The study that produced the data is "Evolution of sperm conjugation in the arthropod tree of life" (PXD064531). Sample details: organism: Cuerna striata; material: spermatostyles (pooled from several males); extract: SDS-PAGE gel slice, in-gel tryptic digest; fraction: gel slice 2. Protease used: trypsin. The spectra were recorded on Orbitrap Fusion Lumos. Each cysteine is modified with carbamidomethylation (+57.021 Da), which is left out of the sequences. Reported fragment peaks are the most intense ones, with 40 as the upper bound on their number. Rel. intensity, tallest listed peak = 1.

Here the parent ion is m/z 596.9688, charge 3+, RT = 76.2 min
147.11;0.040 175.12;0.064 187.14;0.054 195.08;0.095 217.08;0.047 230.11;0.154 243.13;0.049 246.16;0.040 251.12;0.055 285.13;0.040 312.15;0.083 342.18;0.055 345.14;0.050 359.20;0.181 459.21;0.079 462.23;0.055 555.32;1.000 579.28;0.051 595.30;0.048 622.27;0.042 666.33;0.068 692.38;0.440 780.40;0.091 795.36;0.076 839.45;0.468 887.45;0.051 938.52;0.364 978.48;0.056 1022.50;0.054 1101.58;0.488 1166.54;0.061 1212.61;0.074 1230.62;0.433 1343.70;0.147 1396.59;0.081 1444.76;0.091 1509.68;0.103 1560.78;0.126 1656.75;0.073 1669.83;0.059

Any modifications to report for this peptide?
No.

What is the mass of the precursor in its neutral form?
With 1.00728 as the proton mass, (m/z − 1.00728) × 3 = 1787.885 Da.

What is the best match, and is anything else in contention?
TQDTLEYVFHPVPSR
Assignment confidence: 0.99

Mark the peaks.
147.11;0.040 [unknown] 175.12;0.064 [y1] 187.14;0.054 [unknown] 195.08;0.095 [unknown] 217.08;0.047 [DT internal] 230.11;0.154 [b2] 243.13;0.049 [LE internal] 246.16;0.040 [unknown] 251.12;0.055 [unknown] 285.13;0.040 [FH internal] 312.15;0.083 [unknown] 342.18;0.055 [y3-NH3] 345.14;0.050 [b3] 359.20;0.181 [y3] 459.21;0.079 [DTLE internal] 462.23;0.055 [unknown] 555.32;1.000 [y5] 579.28;0.051 [unknown] 595.30;0.048 [unknown] 622.27;0.042 [unknown] 666.33;0.068 [unknown] 692.38;0.440 [y6] 780.40;0.091 [y13^2] 795.36;0.076 [unknown] 839.45;0.468 [y7] 887.45;0.051 [unknown] 938.52;0.364 [y8] 978.48;0.056 [unknown] 1022.50;0.054 [unknown] 1101.58;0.488 [y9] 1166.54;0.061 [unknown] 1212.61;0.074 [y10-H2O] 1230.62;0.433 [y10] 1343.70;0.147 [y11] 1396.59;0.081 [unknown] 1444.76;0.091 [y12] 1509.68;0.103 [unknown] 1560.78;0.126 [unknown] 1656.75;0.073 [unknown] 1669.83;0.059 [y14-H2O]